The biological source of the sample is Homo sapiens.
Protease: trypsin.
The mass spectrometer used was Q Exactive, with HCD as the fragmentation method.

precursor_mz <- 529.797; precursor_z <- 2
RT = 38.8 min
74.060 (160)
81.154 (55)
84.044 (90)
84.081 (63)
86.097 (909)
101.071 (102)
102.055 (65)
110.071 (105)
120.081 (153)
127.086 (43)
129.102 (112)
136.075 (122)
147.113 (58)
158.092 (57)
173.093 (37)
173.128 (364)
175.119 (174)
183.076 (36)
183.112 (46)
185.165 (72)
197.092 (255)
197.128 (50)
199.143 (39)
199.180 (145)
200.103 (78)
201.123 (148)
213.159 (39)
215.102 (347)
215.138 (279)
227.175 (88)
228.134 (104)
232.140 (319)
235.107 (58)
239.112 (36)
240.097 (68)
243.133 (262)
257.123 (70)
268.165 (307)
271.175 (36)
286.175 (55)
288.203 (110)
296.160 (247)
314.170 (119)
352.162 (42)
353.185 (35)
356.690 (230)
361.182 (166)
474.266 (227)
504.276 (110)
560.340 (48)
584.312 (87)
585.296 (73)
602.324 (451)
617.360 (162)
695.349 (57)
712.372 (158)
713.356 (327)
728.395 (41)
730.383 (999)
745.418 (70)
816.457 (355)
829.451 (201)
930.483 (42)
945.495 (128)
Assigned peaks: y1 +R 175.119 | y2 +L 288.203 | y4 +SE 504.276 | y5 +L 617.360 | y6 +Q 745.418 | y7 +A 816.457 | y8 +E 945.495 | b2 +LE 243.133 | b3 +A 314.170 | y1-NH3 158.092 | y2-NH3 271.175 | y6-NH3 728.395 | b3-H2O 296.160 | a2 215.138 | a3 286.175 | Imm-E-H2O 84.044 | Imm-L/I 86.097 | Imm-Q 101.071 | Imm-E 102.055
Match: LEAQLSELR
How sure: 50%
Lower-ranked matches: IEAQLSELR - 50%